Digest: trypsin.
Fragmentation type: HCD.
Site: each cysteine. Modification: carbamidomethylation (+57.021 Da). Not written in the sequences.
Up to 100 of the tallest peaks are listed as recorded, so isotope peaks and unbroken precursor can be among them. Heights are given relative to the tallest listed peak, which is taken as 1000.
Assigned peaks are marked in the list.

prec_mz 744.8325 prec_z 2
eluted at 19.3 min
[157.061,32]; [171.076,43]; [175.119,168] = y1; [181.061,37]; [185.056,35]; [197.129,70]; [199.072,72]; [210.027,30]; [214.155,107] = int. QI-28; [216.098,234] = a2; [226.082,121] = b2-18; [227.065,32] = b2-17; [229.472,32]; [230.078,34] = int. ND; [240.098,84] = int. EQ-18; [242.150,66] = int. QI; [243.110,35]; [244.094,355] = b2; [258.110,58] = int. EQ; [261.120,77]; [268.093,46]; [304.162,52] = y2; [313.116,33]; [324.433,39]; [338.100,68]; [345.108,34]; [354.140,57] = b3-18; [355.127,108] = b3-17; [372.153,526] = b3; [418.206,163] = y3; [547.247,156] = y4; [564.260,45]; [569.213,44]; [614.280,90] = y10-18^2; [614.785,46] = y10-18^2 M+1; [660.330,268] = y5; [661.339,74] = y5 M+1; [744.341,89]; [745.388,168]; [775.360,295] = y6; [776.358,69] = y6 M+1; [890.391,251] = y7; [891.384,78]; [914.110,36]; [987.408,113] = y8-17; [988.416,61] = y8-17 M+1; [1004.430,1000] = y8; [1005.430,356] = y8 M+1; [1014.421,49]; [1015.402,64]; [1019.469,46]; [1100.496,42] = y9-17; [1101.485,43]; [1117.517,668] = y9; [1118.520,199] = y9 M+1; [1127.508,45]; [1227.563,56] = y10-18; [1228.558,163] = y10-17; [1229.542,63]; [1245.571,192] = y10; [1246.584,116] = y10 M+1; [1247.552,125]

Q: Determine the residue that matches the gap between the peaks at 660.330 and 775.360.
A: The gap amounts to 115.030; the matching residue is aspartate (D) at residue mass 115.027.

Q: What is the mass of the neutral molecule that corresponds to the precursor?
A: 1487.650 Da. Working: subtract the proton mass 1.00728 from the m/z, then multiply by 2.

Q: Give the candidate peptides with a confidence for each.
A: NEQINDDLENER
How sure: near certain, 99%

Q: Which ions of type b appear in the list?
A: b2 and b3.

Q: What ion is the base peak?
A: What appears at m/z 1004.430 is y8, namely the last 8 residues (NDDLENER), charge 1+.

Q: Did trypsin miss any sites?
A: None were missed.